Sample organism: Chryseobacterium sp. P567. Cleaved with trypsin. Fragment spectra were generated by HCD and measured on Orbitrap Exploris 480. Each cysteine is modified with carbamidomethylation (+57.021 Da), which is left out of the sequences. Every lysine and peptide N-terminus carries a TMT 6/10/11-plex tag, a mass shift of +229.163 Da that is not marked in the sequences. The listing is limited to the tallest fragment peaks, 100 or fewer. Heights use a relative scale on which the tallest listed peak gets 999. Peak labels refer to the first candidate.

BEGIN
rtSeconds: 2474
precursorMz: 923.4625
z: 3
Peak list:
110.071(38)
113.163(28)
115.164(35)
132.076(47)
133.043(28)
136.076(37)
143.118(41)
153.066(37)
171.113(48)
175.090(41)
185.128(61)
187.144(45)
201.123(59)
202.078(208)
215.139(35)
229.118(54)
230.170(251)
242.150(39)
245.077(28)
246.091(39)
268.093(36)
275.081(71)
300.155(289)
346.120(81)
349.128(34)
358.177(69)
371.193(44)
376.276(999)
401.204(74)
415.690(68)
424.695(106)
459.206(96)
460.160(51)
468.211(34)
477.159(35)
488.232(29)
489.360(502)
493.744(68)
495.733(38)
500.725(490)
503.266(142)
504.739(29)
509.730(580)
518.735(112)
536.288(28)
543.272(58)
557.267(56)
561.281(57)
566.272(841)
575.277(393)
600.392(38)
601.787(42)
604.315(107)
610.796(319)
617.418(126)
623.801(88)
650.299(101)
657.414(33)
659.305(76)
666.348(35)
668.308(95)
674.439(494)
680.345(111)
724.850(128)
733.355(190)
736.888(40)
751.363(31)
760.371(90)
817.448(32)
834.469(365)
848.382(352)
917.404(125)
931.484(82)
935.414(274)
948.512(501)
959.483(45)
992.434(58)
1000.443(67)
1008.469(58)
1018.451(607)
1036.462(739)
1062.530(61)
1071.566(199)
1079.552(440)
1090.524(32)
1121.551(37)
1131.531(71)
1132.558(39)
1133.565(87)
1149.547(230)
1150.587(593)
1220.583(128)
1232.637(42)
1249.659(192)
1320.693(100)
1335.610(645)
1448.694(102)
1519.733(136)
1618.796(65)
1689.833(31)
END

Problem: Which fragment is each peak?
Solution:
- immonium C(cam), 133.043
- internal AV-CO, 143.118
- internal AV, 171.113
- internal IA, 185.128
- internal TI-CO, 187.144
- internal DL-CO, 201.123
- internal TI, 215.139
- internal DL, 229.118
- cleaved tag, 230.170
- internal QI, 242.150
- internal ED, 245.077
- internal MN, 246.091
- internal NC, 275.081
- internal IAD, 300.155
- internal CGQ, 346.120
- internal ADLA, 371.193
- y1, 376.276
- internal TIAD, 401.204
- internal NCGQ, 460.160
- internal AMNC, 477.159
- y2, 489.360
- b3, 503.266
- y3-NH3, 600.392
- b4, 604.315
- y3, 617.418
- y4-NH3, 657.414
- y4, 674.439
- b5, 733.355
- y5-NH3, 817.448
- y5, 834.469
- b6, 848.382
- b7-H2O, 917.404
- y6-NH3, 931.484
- b7, 935.414
- y6, 948.512
- a8, 1008.469
- b8-H2O, 1018.451
- b8, 1036.462
- y7-NH3, 1062.530
- y7, 1079.552
- a9, 1121.551
- b9-H2O, 1131.531
- y19^2, 1133.565
- b9, 1149.547
- y8, 1150.587
- b10, 1220.583
- y9-NH3, 1232.637
- y9, 1249.659
- y10, 1320.693
- b11, 1335.610
- b12, 1448.694
- b13, 1519.733
- b14, 1618.796
- b15, 1689.833

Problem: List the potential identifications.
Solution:
- SGETEDSTIADLAVAMNCGQIK, 0.99